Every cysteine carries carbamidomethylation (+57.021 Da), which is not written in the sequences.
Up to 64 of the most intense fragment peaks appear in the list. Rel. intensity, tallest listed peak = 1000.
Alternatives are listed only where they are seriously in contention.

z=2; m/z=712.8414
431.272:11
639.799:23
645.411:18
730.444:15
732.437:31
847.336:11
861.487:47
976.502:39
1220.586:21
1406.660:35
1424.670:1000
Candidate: FGDEDESLTQKR (90%)
Formula: C59H93N17O24
Calculated mass: 1423.6579 Da
Matched intensity: 93%
Backbone bonds with an ion: 6 of 11
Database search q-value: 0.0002
What each peak is: parent = 1424.670; y7 = 861.487; y8 = 976.502; y6 = 732.437; y10 = 1220.586; y5 = 645.411; y3 = 431.272

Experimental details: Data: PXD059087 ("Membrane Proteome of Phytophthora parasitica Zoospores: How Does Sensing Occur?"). The sample was taken from Phytophthora nicotianae. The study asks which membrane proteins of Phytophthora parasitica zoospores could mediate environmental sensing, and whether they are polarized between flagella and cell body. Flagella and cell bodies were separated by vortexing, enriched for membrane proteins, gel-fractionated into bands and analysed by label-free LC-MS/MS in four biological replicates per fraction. Sample details: material: zoospore flagella membrane fraction; time: zoospore stage; medium: V8 liquid medium, then 2% water agar for 7 days, zoospores released in water; extract: membrane-enriched (Mem-PER), SDS-PAGE gel band in-gel tryptic digest. Peptides were generated by digestion with trypsin. For these measurements the instrument was timsTOF Pro.